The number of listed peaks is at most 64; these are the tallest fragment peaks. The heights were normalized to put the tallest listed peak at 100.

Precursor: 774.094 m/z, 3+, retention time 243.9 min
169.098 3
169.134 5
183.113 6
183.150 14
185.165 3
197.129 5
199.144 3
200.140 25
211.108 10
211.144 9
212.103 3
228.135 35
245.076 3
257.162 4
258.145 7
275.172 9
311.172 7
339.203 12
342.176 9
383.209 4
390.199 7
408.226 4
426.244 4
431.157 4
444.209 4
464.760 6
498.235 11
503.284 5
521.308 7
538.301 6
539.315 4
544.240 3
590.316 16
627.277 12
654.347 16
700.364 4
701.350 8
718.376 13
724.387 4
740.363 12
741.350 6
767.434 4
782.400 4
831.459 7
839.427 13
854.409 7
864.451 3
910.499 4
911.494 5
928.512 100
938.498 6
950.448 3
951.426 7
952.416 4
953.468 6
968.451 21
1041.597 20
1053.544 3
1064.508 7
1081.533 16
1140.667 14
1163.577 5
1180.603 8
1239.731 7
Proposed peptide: NLNPVWDEIVVLPIQSLDQK (firm, 99%)
Mods: none
Explained intensity: 87%
Species: Homo sapiens
Neutral mass: 2319.260 Da
Explained peaks:
928.512 → y8
228.135 → b2
200.140 → a2
968.451 → b8
1041.597 → y9
654.347 → int(PIQSLD)
1081.533 → b9
590.316 → y5
183.150 → int(LP-CO)
1140.667 → y10
718.376 → y6
627.277 → int(PVWDE)
740.363 → int(PVWDEI)
339.203 → int(PIQ)
498.235 → int(PVWD)
211.108 → b2-NH3
275.172 → y2
211.144 → int(LP)
342.176 → b3
701.350 → y6-NH3
1180.603 → b10
951.426 → b8-NH3
258.145 → y2-NH3
390.199 → y3
831.459 → y7
1064.508 → b9-NH3
311.172 → int(NPV)
1239.731 → y11
521.308 → y9++
464.760 → y8++
538.301 → b5
197.129 → int(PV)
169.134 → int(PV-CO)
1163.577 → b10-NH3
911.494 → y8-NH3
503.284 → y4
257.162 → y2-H2O
444.209 → int(QSLD)
910.499 → y8-H2O
431.157 → int(WDE)
700.364 → y6-H2O
383.209 → int(PVW)
724.387 → b6
212.103 → int(NP)
1053.544 → a9
199.144 → int(VV)
245.076 → int(DE)
544.240 → int(WDEI)
950.448 → b8-H2O

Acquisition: Sample from Homo sapiens. The peptides come from proteins digested with trypsin. The technique used to fragment the peptides was HCD.